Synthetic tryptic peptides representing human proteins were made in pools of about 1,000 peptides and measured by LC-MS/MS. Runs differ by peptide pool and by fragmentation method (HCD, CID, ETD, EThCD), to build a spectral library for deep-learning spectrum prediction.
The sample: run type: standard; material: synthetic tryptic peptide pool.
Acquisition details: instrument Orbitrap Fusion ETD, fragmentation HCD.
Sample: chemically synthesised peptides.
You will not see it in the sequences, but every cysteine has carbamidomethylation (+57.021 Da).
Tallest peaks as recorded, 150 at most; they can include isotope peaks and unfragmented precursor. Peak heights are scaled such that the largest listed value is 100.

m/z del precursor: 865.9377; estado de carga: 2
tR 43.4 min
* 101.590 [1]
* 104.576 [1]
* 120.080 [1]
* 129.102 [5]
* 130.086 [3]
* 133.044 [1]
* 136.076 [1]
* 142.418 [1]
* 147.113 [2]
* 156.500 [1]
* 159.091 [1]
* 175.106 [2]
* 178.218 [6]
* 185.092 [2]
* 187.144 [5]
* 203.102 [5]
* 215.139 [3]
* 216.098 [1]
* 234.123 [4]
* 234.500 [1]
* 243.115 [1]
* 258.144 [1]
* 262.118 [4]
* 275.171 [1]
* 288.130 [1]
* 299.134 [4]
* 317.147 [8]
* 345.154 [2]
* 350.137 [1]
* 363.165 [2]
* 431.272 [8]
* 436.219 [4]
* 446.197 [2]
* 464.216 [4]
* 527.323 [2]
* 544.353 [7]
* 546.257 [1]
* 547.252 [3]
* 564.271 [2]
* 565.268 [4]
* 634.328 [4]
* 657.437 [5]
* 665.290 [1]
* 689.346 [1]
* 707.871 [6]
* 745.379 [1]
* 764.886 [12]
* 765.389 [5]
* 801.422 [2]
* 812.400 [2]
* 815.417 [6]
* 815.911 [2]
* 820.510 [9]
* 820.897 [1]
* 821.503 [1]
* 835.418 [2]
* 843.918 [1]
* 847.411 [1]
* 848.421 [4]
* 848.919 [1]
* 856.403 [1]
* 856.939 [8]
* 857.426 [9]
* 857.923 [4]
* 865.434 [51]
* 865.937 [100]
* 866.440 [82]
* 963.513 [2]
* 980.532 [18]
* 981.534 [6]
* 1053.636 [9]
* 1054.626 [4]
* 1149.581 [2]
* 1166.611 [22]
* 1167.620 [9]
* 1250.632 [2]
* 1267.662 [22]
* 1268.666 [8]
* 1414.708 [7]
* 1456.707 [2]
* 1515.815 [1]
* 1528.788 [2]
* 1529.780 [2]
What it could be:
1. TTNFTWCYLLRQK (0.99)
Mods: only the fixed ones
Elemental formula: C79H119N21O21S
Monoisotopic mass: 1729.8610 Da
Explained intensity: 80%
Bonds covered: 12 of 12
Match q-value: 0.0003
Measured neutral mass: 1729.861 Da
Interpreted peaks:
| m/z | ion |
|---|---|
| 147.11 | y(1) |
| 275.17 | y(2) |
| 431.27 | y(3) |
| 544.35 | y(4) |
| 657.44 | y(5) |
| 820.51 | y(6) |
| 980.53 | y(7) |
| 1166.61 | y(8) |
| 1267.66 | y(9) |
| 634.33 | y(9)(2+) |
| 1414.71 | y(10) |
| 707.87 | y(10)(2+) |
| 1528.79 | y(11) |
| 764.89 | y(11)(2+) |
| 815.42 | y(12)(2+) |
| 203.10 | b(2) |
| 317.15 | b(3) |
| 464.22 | b(4) |
| 565.27 | b(5) |
| 1456.71 | b(11) |
| 129.10 | y(1)-H2O |
| 130.09 | y(1)-NH3 |
| 258.14 | y(2)-NH3 |
| 527.32 | y(4)-NH3 |
| 963.51 | y(7)-NH3 |
| 1149.58 | y(8)-NH3 |
| 1250.63 | y(9)-NH3 |
| 185.09 | b(2)-H2O |
| 299.13 | b(3)-H2O |
| 446.20 | b(4)-H2O |
| 547.25 | b(5)-H2O |
| 175.11 | a(2) |
| 436.22 | a(4) |
| 856.94 | p-H2O(2+) |
| 857.43 | p-NH3(2+) |
| 865.94 | p(2+) |
| 216.10 | TN internal |
| 234.12 | NF-CO internal |
| 262.12 | NF internal |
| 288.13 | TW internal |
| 345.15 | TNF-H2O internal |
| 363.17 | TNF internal |
| 120.08 | imm. F |
| 133.04 | imm. C(cam) |
| 136.08 | imm. Y |
| 159.09 | imm. W |
| 765.39 | y(11)(2+)+i |
| 815.91 | y(12)(2+)+i |
| 821.50 | y(6)+i |
| 857.92 | p-NH3(2+)+i |
| 866.44 | p(2+)+i |
| 981.53 | y(7)+i |
| 1167.62 | y(8)+i |
| 1268.67 | y(9)+i |
| 1529.78 | y(11)+i |